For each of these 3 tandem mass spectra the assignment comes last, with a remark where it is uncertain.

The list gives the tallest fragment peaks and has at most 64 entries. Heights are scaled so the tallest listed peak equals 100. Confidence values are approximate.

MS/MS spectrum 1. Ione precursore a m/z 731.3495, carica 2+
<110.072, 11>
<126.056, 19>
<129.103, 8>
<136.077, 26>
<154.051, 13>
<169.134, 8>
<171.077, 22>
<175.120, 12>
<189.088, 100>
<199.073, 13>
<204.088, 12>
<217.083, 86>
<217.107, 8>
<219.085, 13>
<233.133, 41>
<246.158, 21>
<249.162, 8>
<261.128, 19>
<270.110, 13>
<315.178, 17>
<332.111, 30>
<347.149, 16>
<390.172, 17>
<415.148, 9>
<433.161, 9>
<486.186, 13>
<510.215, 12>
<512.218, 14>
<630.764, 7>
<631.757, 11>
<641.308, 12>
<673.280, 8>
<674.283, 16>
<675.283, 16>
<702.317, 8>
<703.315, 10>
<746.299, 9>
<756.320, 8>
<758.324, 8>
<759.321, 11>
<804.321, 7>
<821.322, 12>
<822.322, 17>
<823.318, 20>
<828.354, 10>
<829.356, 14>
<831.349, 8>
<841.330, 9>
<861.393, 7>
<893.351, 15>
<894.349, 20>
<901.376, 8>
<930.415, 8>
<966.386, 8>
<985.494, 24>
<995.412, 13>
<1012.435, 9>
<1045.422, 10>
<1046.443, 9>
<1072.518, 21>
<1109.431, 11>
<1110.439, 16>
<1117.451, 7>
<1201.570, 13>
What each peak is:
y9: 985.494
y10: 1072.518
y11: 1201.570
b2: 261.128
b3: 390.172
b6: 702.317
y1-H2O: 129.103
b9-H2O: 1012.435
a2: 233.133
Top candidate: M[Oxidation]IESPQQAEDVAK [0.50]

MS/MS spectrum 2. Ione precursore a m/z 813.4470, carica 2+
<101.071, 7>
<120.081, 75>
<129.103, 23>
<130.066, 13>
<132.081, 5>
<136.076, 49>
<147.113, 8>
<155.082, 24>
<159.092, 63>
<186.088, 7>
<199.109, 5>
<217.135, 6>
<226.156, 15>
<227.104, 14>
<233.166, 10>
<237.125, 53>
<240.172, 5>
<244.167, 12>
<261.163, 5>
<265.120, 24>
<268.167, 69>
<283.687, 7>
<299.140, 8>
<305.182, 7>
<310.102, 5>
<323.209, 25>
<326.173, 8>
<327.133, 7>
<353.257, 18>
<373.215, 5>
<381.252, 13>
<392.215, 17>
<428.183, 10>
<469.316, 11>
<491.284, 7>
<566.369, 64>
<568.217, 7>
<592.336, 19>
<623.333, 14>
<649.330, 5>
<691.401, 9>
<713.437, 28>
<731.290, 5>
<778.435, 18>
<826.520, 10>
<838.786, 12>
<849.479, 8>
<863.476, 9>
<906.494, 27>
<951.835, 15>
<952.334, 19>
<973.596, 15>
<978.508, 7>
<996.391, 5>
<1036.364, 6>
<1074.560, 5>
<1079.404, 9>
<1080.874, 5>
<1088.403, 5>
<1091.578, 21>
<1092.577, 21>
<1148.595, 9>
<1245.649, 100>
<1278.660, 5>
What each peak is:
y6: 649.330
y10: 1091.578
y11: 1148.595
y12: 1245.649
y12++: 623.333
b2: 155.082
b3: 268.167
b4: 381.252
a3: 240.172
a4: 353.257
y10 M+1: 1092.577
Top candidate: PGLLPGLDTITNTSAR [0.90]

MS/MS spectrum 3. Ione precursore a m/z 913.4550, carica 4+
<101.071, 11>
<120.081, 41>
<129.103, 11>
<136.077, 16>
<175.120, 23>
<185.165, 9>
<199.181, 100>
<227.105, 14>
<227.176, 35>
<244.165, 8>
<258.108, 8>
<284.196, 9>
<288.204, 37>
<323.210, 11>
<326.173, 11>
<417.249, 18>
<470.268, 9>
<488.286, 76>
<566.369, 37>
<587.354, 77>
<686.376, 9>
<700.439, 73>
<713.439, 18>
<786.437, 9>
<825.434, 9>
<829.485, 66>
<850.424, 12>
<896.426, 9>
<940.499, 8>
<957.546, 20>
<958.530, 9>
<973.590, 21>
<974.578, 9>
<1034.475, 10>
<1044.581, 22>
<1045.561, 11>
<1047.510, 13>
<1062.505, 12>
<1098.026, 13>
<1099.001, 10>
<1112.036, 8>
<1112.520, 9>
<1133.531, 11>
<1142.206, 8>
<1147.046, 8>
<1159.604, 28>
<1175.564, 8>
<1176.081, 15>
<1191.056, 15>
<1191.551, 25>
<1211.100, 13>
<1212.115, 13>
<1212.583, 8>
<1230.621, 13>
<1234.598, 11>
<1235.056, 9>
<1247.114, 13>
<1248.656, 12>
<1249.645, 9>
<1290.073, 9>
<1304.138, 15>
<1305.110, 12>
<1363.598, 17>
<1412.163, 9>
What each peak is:
y1: 175.120
y2: 288.204
y3: 417.249
y4: 488.286
y5: 587.354
y6: 700.439
y7: 829.485
y8: 957.546
y9: 1044.581
y10: 1159.604
y11: 1230.621
y31+++: 1142.206
b2: 227.176
b3: 284.196
b21++: 1175.564
b22++: 1211.100
b24++: 1304.138
y4-H2O: 470.268
y8-NH3: 940.499
a2: 199.181
int QE: 258.108
imm. Q: 101.071
imm. F: 120.081
imm. Y: 136.077
Top candidate: LLGTEYFEDLLLHHHTSTNAGAADSQELVAEIR [0.90]

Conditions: Sample origin: Saccharomyces cerevisiae. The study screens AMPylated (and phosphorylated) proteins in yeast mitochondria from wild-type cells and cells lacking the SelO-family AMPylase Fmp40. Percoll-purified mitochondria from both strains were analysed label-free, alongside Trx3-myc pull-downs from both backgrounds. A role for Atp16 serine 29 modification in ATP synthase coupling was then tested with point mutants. Recorded for this sample: material: mitochondria; method: Orbitrap Exploris 480, DDA positive mode. Proteolytic enzyme: trypsin.